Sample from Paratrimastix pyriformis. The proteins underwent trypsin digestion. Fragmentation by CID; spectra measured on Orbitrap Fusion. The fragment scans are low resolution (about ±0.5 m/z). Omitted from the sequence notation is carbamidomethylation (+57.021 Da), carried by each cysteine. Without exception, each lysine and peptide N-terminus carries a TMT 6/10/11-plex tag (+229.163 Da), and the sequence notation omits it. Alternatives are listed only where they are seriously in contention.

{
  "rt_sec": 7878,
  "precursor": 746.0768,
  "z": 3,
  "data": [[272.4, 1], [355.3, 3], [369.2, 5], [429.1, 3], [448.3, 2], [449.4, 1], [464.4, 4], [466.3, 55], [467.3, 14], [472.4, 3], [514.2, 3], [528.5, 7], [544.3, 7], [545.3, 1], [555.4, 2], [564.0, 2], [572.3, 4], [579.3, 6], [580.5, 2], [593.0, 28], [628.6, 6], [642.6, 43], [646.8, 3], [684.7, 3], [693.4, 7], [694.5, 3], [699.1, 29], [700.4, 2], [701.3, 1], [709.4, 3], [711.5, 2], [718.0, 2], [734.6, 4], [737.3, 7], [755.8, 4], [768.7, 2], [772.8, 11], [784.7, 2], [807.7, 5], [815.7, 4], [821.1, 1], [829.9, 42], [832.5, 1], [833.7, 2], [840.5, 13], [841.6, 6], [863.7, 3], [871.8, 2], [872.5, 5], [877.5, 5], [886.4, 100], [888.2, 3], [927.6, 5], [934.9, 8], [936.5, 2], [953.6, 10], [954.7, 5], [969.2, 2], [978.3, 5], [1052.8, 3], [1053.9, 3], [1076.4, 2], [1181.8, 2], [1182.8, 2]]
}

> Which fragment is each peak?
m/z 369.2: y3
m/z 466.3: y4
m/z 579.3: y5
m/z 693.4: y6
m/z 840.5: y7
m/z 953.6: y8
m/z 1052.8: y9
m/z 1181.8: y10
m/z 572.3: b3
m/z 709.4: b4
m/z 355.3: b4²⁺
m/z 927.6: b6
m/z 464.4: b6²⁺
m/z 593.0: b8²⁺
m/z 642.6: b9²⁺
m/z 699.1: b10²⁺
m/z 772.8: b11²⁺
m/z 829.9: b12²⁺
m/z 886.4: b13²⁺
m/z 544.3: a3
m/z 467.3: y4 iso1
m/z 580.5: y5 iso1
m/z 694.5: y6 iso1
m/z 841.6: y7 iso1
m/z 954.7: y8 iso1

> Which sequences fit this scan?
NLDHFAQEVIFNIPPPR - 99%

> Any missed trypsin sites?
It has none.

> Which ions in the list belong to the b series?
b3, b4, b6, b8, b9, b10, b11, b12 and b13.

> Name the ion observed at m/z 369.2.
Identity of m/z 369.2: y3 - the last 3 residues (PPR), charge 1+.

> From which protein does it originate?
DUF214 family protein (PAPYR_256, A0ABQ8UV89), residues 337 to 353.